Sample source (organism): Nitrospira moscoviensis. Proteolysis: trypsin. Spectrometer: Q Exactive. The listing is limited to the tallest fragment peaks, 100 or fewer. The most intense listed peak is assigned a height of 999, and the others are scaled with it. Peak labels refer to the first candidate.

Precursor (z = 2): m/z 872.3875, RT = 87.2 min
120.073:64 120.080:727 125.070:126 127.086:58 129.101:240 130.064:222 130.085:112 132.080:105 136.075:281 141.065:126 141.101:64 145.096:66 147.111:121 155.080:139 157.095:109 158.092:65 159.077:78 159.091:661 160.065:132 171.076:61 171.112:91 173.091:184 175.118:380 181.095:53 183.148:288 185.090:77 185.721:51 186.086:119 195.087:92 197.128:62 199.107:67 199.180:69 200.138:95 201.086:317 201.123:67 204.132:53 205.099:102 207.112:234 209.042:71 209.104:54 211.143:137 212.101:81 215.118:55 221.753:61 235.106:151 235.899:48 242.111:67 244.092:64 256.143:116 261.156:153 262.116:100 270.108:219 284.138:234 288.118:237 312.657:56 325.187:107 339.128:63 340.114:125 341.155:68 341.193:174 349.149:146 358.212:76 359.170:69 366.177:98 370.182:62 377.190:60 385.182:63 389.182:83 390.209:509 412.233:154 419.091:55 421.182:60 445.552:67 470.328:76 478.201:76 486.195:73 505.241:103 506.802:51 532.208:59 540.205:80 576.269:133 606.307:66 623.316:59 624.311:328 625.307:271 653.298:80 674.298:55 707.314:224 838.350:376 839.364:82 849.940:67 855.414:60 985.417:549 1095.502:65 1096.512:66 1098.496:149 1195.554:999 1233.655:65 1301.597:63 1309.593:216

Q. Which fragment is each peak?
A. y1 = 175.12 | y4 = 390.21 | y5 = 505.24 | y6 = 576.27 | y7 = 707.31 | y8 = 838.35 | y9 = 985.42 | y10 = 1098.50 | y11 = 1195.55 | y12 = 1309.59 | b2 = 201.09 | b3 = 288.12 | y1-NH3 = 158.09 | b3-H2O = 270.11 | b5-NH3 = 532.21 | a2 = 173.09 | NPI internal = 325.19 | SFN internal = 349.15 | PIF internal = 358.21 | FNP internal = 359.17 | immonium F = 120.08

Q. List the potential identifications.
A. AESFNPIFMMADSGAR
Reliability: 0.99

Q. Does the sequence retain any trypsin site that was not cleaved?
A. Missed cleavages: none.